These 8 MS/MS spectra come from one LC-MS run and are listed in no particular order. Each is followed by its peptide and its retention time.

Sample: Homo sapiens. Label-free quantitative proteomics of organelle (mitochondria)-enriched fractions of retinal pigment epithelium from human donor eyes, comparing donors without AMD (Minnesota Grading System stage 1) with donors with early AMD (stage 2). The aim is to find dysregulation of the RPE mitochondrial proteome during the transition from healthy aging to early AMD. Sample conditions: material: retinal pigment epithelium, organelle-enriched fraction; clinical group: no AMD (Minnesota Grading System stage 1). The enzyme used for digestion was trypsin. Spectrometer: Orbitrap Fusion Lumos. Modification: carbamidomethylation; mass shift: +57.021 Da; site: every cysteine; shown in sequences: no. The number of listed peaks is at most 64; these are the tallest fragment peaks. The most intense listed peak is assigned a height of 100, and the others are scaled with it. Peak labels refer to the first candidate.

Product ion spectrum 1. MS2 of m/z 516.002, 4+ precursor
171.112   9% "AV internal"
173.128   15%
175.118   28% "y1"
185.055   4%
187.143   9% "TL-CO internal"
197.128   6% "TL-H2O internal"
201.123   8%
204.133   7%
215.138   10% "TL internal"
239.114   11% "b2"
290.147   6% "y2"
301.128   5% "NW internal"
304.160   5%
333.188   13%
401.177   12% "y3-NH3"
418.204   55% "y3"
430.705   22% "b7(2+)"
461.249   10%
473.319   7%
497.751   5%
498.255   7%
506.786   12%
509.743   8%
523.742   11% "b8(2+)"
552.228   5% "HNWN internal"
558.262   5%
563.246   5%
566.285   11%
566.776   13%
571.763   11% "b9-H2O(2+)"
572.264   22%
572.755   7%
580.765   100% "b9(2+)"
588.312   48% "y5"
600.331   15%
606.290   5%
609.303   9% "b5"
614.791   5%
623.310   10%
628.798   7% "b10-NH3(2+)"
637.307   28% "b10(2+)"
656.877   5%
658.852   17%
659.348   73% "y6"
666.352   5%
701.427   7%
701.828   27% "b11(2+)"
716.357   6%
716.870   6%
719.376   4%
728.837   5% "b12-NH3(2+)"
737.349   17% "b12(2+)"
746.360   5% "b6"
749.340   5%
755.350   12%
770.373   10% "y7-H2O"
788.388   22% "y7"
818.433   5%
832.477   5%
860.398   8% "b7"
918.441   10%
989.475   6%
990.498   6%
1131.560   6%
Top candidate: HTLEQHNWNIEAAVQDR, 99%
RT: 50.8 min

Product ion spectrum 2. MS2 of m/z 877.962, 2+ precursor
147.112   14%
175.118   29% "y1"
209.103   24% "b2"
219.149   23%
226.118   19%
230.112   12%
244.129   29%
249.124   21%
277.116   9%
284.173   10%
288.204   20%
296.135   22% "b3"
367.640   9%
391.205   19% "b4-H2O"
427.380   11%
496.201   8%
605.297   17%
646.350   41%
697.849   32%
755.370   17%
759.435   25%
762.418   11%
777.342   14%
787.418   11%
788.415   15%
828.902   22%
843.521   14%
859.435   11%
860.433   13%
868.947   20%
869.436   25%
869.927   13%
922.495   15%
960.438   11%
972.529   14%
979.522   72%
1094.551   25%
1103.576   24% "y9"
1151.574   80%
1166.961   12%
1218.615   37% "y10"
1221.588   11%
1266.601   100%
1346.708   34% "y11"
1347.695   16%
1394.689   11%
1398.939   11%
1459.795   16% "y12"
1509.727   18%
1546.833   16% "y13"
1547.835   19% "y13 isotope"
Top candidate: AHSIKDMENTLQLVR, 99%
RT: 64.0 min

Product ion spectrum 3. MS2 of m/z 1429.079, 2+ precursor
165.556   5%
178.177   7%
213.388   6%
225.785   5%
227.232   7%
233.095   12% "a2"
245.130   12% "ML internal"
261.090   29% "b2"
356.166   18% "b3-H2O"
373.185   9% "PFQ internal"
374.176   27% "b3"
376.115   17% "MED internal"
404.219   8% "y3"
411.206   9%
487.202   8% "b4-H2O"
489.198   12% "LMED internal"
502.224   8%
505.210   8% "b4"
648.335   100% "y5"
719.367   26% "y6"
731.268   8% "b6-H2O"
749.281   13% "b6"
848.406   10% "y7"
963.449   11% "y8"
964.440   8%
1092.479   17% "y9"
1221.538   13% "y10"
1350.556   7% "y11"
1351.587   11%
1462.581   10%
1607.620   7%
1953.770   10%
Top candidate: EMLMEDVGSEEEQEEEDEAPFQEK, 99%
RT: 92.2 min

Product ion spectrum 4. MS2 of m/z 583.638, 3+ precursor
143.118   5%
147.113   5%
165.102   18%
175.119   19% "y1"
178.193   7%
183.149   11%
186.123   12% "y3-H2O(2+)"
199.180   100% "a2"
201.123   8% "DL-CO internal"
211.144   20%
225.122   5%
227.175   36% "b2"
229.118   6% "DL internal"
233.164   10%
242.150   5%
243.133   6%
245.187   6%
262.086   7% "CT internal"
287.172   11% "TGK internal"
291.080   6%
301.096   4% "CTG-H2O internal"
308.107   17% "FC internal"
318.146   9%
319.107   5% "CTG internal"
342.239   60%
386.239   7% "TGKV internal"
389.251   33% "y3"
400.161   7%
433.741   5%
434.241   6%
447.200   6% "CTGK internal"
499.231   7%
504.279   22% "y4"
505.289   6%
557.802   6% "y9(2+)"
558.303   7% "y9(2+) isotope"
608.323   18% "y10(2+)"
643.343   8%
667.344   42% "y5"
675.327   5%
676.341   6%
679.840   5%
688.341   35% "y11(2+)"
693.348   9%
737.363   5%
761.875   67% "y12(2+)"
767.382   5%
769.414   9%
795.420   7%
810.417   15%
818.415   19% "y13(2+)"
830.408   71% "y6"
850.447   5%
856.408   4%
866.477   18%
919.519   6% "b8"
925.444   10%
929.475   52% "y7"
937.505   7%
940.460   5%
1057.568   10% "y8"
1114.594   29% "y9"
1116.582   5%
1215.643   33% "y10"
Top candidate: LLFCTGKVYYDLTR, 99%
RT: 91.7 min

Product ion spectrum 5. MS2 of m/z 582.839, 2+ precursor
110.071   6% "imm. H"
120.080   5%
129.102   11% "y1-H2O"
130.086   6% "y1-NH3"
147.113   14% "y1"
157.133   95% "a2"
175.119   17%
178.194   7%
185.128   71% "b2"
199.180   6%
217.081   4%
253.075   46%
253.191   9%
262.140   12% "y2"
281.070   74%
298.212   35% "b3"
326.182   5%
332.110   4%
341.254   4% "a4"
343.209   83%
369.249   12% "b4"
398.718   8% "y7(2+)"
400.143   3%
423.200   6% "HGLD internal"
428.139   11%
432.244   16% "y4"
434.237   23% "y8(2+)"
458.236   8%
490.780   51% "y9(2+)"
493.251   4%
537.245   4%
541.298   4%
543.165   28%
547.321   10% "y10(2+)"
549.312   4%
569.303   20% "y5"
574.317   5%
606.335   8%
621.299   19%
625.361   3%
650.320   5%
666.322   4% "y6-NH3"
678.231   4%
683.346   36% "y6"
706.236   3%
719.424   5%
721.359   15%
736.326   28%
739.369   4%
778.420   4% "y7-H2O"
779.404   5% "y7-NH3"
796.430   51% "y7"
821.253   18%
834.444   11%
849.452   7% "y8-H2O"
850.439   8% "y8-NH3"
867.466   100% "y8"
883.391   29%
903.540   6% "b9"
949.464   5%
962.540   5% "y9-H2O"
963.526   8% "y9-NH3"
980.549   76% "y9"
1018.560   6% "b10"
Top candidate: ALLALNHGLDK, 99%
RT: 50.1 min

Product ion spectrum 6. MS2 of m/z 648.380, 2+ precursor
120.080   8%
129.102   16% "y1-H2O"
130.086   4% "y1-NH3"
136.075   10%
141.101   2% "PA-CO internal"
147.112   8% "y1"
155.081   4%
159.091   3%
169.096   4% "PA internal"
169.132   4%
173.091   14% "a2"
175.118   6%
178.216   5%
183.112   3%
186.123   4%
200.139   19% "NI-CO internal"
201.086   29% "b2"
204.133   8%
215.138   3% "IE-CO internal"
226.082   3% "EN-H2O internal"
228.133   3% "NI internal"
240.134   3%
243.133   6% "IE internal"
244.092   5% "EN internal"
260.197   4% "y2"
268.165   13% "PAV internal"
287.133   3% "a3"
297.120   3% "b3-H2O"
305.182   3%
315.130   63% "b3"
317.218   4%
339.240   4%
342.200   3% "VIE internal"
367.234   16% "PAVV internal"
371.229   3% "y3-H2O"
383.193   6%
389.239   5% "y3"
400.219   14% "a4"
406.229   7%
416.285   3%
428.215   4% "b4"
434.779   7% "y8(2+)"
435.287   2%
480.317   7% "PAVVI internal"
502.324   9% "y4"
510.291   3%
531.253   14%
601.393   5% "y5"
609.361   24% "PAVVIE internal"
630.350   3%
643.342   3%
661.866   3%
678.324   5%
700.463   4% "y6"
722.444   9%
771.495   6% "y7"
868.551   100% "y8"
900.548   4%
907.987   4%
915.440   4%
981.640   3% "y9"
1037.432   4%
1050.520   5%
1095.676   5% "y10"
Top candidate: AENIPAVVIEIK, 99%
RT: 96.2 min

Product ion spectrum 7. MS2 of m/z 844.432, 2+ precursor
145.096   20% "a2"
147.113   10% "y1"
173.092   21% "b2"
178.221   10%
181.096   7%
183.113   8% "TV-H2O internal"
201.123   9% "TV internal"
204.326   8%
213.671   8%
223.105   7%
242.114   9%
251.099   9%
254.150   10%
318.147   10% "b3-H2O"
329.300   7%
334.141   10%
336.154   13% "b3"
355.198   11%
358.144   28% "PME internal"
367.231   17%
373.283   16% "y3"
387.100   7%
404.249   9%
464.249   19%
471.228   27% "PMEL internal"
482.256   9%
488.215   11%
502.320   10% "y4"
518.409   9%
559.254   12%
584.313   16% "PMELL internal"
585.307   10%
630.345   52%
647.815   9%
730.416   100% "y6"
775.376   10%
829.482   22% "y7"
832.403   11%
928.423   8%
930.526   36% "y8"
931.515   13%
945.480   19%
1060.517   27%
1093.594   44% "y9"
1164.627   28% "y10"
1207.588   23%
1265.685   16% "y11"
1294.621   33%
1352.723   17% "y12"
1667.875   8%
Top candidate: TAYSTAYTVPMELLK, 99%
RT: 114.8 min

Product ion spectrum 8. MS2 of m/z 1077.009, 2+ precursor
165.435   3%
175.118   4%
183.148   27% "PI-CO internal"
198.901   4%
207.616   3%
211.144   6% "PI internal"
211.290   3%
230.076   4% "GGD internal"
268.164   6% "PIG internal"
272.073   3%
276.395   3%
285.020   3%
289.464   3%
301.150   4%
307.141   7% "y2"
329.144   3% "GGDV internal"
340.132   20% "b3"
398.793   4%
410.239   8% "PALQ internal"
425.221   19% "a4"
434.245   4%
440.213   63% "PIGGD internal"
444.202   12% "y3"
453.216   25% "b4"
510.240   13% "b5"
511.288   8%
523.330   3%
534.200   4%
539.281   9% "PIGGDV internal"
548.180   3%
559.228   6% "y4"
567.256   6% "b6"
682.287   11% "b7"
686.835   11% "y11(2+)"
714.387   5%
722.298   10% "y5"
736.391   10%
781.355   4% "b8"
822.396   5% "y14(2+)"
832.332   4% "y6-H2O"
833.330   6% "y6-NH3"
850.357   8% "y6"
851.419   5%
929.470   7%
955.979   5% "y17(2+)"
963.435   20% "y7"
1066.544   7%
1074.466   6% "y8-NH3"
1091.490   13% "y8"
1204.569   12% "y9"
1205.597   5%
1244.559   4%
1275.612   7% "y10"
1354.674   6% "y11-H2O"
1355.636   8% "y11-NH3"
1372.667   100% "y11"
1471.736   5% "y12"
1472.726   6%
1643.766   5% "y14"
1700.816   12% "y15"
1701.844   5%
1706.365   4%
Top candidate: (pyro)-QMPIGGDVPALQLQYDHCK, 99%
RT: 113.1 min